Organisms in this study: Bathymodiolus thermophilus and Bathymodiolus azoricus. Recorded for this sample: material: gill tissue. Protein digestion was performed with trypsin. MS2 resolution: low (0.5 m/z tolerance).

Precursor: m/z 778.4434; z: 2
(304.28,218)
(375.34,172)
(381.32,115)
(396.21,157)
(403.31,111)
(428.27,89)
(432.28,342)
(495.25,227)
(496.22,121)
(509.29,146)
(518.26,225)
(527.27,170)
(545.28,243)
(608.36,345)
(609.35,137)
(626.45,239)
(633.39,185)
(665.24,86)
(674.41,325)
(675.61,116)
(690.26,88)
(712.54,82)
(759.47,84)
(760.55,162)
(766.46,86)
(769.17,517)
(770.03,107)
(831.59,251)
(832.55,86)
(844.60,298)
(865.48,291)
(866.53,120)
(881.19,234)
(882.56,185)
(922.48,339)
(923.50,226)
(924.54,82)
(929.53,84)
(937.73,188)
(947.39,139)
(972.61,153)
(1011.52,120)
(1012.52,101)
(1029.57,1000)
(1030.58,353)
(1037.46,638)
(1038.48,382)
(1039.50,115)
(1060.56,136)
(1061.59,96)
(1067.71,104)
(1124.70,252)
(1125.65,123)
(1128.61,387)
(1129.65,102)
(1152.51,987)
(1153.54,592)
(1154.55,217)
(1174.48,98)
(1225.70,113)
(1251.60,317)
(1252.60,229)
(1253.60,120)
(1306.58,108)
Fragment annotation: 428.27 b5 | 432.28 y4 | 509.29 b6-18 | 527.27 b6 | 545.28 y5 | 674.41 y6 | 675.61 y6 isotope | 712.54 b8 or y14-18^2+ | 766.46 b9-17 | 769.17 precursor-18^2+ | 844.60 y8 | 865.48 b10-17 | 866.53 b10-17 isotope | 882.56 b10 | 972.61 y9 | 1011.52 b11 | 1029.57 y10 | 1030.58 y10 isotope | 1124.70 b12 | 1125.65 b12 isotope | 1128.61 y11 | 1129.65 y11 isotope | 1225.70 b13
Best match: GGLSLVGQAVEITVGR (0.99)
Share of listed intensity explained: 39%
Cleavages seen: 8 of 15
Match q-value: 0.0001
Neutral mass: 1554.872 Da